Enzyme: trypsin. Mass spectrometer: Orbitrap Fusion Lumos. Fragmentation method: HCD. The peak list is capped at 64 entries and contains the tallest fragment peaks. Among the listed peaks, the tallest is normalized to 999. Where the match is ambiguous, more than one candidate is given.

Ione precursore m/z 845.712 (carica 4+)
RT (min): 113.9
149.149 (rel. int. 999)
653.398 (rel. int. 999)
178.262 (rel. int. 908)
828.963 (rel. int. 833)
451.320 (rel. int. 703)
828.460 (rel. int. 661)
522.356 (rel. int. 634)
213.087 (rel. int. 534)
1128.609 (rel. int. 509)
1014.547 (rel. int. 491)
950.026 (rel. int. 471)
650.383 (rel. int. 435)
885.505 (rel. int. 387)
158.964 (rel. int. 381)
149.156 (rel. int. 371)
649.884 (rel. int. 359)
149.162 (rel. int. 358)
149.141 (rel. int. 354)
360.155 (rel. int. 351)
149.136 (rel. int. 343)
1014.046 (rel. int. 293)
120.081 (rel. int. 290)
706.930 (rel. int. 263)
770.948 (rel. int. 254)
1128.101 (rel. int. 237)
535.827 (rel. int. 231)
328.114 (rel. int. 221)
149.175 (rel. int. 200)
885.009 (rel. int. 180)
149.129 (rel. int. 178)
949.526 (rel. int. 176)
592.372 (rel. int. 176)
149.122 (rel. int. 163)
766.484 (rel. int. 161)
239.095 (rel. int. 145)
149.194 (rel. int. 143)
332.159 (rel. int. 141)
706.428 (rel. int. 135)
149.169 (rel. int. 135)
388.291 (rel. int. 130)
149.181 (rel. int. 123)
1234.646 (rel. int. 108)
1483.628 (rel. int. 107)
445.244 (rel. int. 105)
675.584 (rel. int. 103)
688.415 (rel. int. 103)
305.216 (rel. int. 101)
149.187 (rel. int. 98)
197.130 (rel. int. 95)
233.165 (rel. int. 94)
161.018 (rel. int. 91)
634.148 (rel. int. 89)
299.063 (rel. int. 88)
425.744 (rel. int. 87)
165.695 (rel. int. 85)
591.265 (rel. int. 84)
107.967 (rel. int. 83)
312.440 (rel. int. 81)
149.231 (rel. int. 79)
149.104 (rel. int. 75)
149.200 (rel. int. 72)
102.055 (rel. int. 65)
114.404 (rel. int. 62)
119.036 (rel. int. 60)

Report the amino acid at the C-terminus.
K, lysine.

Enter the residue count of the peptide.
Peptide length = 21 residues.

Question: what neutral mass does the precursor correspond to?
3378.819 Da. Working: subtract the proton mass 1.00728 from the m/z, then multiply by 4.

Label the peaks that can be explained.
451.320 -> y1 +K(+304.21), 522.356 -> y2 +A, 653.398 -> y3 +M, 766.484 -> y4 +I, 535.827 -> b4²⁺, 592.372 -> b5²⁺ +I, 649.884 -> b6²⁺ +D, 706.428 -> b7²⁺ +I, 770.948 -> b8²⁺ +E, 828.460 -> b9²⁺ +D, 885.009 -> b10²⁺ +L, 949.526 -> b11²⁺ +E, 1014.046 -> b12²⁺ +E, 1128.101 -> b14²⁺ +LD, 328.114 -> internal DPD, 360.155 -> internal PDF, 102.055 -> imm. E, 120.081 -> imm. F, 305.216 -> whole tag, 650.383 -> b6²⁺ iso1, 828.963 -> b9²⁺ iso1, 1014.547 -> b12²⁺ iso1, 1128.609 -> b14²⁺ iso1

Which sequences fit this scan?
(+304.21)-AFK(+304.21)DIDIEDLEELDPDFIMAK(+304.21)
Match confidence: firm
Competing matches: n/a

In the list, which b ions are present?
b4, b5, b6, b7, b8, b9, b10, b11, b12 and b14.

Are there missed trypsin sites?
1, on the C-terminal side of K3.